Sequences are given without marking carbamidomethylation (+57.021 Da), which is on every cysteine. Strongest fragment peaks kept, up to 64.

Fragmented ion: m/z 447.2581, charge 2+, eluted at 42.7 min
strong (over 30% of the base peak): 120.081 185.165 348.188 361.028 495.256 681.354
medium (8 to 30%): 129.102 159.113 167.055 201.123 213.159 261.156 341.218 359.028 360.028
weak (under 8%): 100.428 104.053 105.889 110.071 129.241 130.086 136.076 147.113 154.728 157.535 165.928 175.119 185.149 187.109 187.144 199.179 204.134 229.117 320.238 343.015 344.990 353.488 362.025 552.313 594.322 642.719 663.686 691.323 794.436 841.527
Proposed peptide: VISVFSGGK (very strong)
Modified residues: none; Calculated monoisotopic mass: 892.5018 Da; Measured neutral mass: 892.502 Da; Stretches of unproven order: none
Peak identities:
120.08  imm(F)
129.10  y1-H2O
130.09  y1-NH3
147.11  y1
185.17  a2
187.11  y2-NH3
201.12  int IS
204.13  y2
213.16  b2
261.16  y3
348.19  y4
495.26  y5
594.32  y6
681.35  y7
794.44  y8

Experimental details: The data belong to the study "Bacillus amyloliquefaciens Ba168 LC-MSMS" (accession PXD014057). The sample originates from Bacillus amyloliquefaciens. Conditions of this sample: strain: Ba168 (CGMCC 6462); material: culture supernatant proteins; medium: inorganic nitrogen medium (glucose, ammonium sulfate); time: 72 h; extract: ammonium sulfate precipitate, tryptic digest. The sample was digested using trypsin. Mass spectrometer used: Q Exactive.